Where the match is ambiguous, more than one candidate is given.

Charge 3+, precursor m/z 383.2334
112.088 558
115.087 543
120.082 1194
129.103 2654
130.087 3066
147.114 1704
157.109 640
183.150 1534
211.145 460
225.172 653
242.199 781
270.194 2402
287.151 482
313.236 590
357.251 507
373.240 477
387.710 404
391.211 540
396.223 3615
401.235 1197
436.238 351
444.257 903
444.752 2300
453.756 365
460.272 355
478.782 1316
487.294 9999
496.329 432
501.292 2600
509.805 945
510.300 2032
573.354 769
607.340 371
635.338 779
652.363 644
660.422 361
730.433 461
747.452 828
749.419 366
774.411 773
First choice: RLMSFRPIK
Assignment confidence: firm
Calculated monoisotopic mass: 1146.6696 Da
Precursor error: +7.7 ppm
Species: Homo sapiens
Order not shown by the fragments: R1-L2
Fragment annotation: y_1+ = 147.114; y_3+ = 357.251; y_5+ = 660.422; y_6+ = 747.452; b_2+ = 270.194; b_3+ = 401.235; b_5+ = 635.338; b_6++ = 396.223; b_7++ = 444.752; b_8++ = 501.292; y_1-H2O+ = 129.103; y_1-NH3+ = 130.087; y_4-NH3+ = 496.329; y_6-NH3+ = 730.433; b_6-NH3+ = 774.411; b_6-NH3++ = 387.710; b_7-NH3++ = 436.238; a_2+ = 242.199; a_3+ = 373.240; a_5+ = 607.340; internal-PI-CO = 183.150; internal-PI = 211.145; internal-SFR = 391.211; immonium R-NH3 = 112.088; immonium F = 120.082

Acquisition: Derived from Homo sapiens. Fragmentation was done with HCD.